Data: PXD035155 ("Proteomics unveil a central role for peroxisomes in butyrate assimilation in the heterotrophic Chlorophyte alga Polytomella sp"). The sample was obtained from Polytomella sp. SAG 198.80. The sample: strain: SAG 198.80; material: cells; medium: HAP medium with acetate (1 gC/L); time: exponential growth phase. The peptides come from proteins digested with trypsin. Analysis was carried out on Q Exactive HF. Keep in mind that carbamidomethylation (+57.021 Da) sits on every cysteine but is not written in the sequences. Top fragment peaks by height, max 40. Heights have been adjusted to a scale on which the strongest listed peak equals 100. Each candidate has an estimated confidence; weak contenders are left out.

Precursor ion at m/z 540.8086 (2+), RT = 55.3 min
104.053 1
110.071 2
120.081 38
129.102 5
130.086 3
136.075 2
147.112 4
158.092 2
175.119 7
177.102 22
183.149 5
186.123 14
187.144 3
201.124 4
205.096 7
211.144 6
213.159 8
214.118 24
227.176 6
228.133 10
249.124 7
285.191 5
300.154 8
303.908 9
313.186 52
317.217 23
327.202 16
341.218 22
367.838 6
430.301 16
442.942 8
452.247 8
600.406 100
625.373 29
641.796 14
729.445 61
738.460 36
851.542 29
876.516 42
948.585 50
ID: GFFEGLLGLK
Posterior probability: 99%
Competing matches: none
Calculated monoisotopic mass: 1079.6015 Da | Precursor error: +1.0 ppm | Backbone bonds with an ion: 6 of 9 | Observed mass: 1079.603 Da
Assignments: y6 600.406; y7 729.445; y8 876.516; imm. F 120.081; y3 317.217; a2 177.102; internal GLLG 341.218; y4 430.301; internal EGL 300.154; b2 205.096; internal LL 227.176; y1-H2O 129.102; y1 147.112; y1-NH3 130.086